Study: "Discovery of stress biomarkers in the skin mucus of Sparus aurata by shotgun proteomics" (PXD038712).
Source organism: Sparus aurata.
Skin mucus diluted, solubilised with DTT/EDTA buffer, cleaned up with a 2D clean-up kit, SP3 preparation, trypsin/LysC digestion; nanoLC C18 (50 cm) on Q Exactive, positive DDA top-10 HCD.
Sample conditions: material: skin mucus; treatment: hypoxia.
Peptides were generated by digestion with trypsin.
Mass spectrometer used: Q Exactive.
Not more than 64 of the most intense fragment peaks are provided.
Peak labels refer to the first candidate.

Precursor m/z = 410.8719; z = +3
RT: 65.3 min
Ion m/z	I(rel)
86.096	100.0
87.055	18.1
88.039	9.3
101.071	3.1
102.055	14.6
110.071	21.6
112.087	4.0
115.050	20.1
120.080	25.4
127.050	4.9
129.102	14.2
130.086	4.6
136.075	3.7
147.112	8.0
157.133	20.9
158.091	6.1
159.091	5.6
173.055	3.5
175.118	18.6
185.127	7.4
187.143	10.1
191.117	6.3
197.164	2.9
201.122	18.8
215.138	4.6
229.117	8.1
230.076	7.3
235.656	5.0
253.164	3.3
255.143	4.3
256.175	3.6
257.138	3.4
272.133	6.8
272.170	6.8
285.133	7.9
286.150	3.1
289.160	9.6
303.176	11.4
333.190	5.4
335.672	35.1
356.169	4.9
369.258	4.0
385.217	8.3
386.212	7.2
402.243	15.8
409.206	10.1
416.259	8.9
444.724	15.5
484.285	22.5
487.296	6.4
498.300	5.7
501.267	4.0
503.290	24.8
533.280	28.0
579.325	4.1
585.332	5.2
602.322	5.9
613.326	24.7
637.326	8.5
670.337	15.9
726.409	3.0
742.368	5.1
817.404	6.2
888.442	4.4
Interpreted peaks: 175.118 y1 +R | 272.170 y2 +P | 386.212 y3 +N | 533.280 y4 +F | 670.337 y5 +H | 335.672 y5++ | 817.404 y6 +F | 409.206 y6++ | 888.442 y7 +A | 444.724 y7++ | 501.267 y8++ +I | 115.050 b2 +GG | 230.076 b3 +D | 158.091 y1-NH3 | 255.143 y2-NH3 | 87.055 a2 | 157.133 IA-CO internal | 173.055 GD internal | 185.127 IA internal | 201.122 DI-CO internal | 229.117 DI internal | 257.138 FH-CO internal | 285.133 FH internal | 356.169 AFH internal | 86.096 immonium L/I | 88.039 immonium D | 110.071 immonium H | 112.087 immonium R-NH3 | 120.080 immonium F
Assignment: GGDIAFHFNPR
Confidence in the match: very strong, 99%
Other contenders: nothing close
Mods: none; Explained intensity: 61%; Bond coverage: 9 of 10; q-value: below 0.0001; Organism: Sparus aurata; Observed mass: 1229.594 Da; Order not fixed by the main ion series: none
Likely co-fragmented peptide: IRDLEDALQR (3+), giving 303.176 y2 | 385.217 b3 | 416.259 y3 | 487.296 y4 | 498.300 b4 | 602.322 y5 | 742.368 b6